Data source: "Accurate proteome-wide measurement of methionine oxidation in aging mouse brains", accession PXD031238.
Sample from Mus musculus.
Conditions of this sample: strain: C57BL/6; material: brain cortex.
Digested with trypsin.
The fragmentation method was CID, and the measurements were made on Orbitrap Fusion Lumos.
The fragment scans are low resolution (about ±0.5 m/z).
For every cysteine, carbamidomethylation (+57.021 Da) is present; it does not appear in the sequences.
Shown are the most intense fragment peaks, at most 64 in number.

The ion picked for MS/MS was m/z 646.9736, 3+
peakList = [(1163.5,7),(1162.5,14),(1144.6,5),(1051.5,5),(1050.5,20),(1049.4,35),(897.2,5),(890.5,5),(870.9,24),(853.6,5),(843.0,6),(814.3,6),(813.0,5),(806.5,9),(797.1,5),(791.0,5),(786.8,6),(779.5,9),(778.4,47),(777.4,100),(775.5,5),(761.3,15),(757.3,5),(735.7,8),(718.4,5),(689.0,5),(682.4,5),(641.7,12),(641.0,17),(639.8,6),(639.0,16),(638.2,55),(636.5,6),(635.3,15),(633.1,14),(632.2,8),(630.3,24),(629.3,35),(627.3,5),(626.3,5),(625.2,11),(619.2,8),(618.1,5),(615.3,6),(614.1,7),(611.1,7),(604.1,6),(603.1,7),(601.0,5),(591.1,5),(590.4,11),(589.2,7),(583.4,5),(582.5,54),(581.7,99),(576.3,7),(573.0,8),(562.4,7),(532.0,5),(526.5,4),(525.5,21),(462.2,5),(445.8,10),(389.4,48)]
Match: VSENDFEDLLPNQGFSK
Confidence: 0.60
Close rivals: other, probability 0.40
Precursor neutral mass: 1937.899 Da
Fragment matches: 777.4 y7, 389.4 y7^2, 890.5 y8 +L, 445.8 y8^2, 1049.4 b9, 525.5 b9^2, 1162.5 b10 +L, 581.7 b10^2, 853.6 b15^2, 641.0 parent-H2O^3, 778.4 y7+i, 1050.5 b9+i, 1163.5 b10+i